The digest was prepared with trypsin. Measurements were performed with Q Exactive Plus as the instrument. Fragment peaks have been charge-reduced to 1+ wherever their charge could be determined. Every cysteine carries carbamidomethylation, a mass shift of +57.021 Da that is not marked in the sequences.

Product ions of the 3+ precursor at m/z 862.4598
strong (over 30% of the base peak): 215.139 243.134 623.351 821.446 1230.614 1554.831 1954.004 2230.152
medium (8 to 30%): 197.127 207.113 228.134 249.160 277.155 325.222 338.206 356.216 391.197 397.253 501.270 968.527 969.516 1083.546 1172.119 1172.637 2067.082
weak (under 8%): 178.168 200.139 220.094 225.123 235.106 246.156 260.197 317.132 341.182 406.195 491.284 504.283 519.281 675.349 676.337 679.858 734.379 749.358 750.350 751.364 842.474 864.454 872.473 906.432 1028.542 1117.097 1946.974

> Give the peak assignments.
y2 260.197
y3 397.253
y5 623.351
y7 821.446
y8 968.527
y9 1083.546
y10 1230.614
y11 2+ 679.858
y13 1554.831
y17 1954.004
y18 2067.082
y19 2230.152
y20 2+ 1172.119
b2 243.134
b3 356.216
b4 519.281
b2-H2O 225.123
b3-H2O 338.206
b4-H2O 501.270
a2 215.139
a4 491.284
PV internal 197.127
LN-CO internal 200.139
LN internal 228.134
IY-CO internal 249.160
IY internal 277.155
PVK internal 325.222
YLN internal 391.197
IYLN internal 504.283
PTPEHI internal 675.349

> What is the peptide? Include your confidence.
EIIYLNIGDPVKFDFPTPEHIK (99%)

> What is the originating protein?
Aminotransferase (NVIE_027470, A0A060HKI3), residues 30 to 51.

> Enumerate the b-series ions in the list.
b2, b3 and b4.